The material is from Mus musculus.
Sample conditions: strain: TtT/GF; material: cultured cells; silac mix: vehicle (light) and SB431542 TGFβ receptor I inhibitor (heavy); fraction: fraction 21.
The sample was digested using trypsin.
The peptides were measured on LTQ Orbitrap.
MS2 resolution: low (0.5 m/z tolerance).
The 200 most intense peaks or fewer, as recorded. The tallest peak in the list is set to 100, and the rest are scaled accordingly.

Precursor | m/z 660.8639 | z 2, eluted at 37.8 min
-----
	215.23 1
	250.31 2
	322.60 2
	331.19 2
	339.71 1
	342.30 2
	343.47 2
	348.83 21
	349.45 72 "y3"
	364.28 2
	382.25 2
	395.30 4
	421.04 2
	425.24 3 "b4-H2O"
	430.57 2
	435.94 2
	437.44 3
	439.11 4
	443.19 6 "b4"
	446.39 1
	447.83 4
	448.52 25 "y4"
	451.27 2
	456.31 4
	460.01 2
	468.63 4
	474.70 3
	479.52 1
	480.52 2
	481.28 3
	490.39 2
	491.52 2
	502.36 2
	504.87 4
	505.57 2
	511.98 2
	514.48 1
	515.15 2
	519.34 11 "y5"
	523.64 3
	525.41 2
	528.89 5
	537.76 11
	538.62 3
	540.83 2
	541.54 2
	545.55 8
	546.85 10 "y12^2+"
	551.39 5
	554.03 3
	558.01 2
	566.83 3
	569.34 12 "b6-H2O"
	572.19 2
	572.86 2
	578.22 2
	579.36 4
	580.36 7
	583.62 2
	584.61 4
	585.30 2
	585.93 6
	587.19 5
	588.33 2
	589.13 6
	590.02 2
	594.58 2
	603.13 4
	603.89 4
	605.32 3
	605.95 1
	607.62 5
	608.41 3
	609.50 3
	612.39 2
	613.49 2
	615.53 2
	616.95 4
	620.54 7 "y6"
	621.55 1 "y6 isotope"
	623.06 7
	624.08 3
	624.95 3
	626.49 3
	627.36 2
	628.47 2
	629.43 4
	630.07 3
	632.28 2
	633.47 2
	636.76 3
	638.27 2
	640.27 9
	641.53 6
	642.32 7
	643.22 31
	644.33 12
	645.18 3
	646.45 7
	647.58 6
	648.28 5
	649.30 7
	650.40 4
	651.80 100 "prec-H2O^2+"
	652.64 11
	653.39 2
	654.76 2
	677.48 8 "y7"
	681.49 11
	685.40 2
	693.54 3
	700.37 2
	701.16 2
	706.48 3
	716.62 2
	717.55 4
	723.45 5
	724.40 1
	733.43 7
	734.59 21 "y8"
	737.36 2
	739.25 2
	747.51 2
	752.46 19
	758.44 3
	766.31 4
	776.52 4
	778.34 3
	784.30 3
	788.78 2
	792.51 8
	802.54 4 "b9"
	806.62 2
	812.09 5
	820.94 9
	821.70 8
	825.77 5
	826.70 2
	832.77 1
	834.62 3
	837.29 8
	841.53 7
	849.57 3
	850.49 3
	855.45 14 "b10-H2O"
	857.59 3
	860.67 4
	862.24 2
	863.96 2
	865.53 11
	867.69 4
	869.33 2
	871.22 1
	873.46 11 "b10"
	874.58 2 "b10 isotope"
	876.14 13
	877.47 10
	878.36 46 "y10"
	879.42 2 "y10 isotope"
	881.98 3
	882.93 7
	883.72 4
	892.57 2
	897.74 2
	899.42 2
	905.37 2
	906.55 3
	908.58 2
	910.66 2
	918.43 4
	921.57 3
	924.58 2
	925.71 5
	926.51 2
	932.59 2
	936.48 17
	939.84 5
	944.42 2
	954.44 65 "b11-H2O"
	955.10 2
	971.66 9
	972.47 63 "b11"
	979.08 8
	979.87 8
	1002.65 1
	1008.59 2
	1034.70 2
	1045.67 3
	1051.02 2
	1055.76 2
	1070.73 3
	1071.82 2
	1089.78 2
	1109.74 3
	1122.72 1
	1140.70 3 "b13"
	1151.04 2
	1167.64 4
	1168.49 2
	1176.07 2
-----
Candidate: LDLTGSGGTAVPAR[Label:13C(6)] (99%)
Formula: C49[13C]6H95N17O20; Error: -0.6 ppm; Intensity explained: 41%; Cleavages seen: 9 of 13; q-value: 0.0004; Source protein: Heat shock 70 kDa protein 12A (Hspa12a, Q8K0U4); Protein positions: 626-639; Order not fixed by the main ion series: L1-D2, L3-T4, G5-S6, P12-A13